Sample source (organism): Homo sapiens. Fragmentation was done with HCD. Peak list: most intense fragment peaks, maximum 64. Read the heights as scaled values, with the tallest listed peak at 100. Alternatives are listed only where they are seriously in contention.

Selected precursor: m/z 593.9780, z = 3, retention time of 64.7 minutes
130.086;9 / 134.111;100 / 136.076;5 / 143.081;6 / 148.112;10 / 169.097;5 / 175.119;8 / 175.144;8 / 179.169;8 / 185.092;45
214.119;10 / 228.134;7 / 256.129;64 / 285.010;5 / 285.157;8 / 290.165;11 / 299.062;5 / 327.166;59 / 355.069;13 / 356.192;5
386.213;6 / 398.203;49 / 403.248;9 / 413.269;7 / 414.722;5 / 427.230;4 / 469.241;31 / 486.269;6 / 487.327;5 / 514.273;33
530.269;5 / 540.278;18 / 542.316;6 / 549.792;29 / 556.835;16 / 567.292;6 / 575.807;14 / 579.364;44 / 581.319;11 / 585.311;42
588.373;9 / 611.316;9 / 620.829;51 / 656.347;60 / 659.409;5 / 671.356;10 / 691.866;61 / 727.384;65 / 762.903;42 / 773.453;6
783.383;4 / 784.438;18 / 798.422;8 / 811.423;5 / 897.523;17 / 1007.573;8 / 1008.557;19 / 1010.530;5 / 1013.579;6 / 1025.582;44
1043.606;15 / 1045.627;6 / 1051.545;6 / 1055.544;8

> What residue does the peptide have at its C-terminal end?
R = arginine.

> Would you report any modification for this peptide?
Yes, it carries acetylation on the N-terminus.

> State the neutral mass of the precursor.
Taking the proton mass 1.00728 off the m/z and then multiplying by 3 gives 1778.912 Da.

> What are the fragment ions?
internal AA 143.081 | y1 175.119 | b2 185.092 | internal AAA 214.119 | a3 228.134 | b3 256.129 | internal AAAA 285.157 | b4 327.166 | b5 398.203 | b6 469.241 | b7 540.278 | y11++ 585.311 | b8 611.316 | y12++ 620.829 | y13++ 656.347 | y14++ 691.866 | y15++ 727.384 | y16++ 762.903 | y17++ 798.422 | b10 811.423

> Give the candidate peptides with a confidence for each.
(ac)-AAAAAAAALSGTTGPFSFR (prob. 0.90)

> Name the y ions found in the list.
y1, y11, y12, y13, y14, y15, y16 and y17.

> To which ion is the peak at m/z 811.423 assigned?
It is b10 at m/z 811.423: the first 10 residues (AAAAAAAALS), charge 1+.

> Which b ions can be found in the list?
b2, b3, b4, b5, b6, b7, b8 and b10.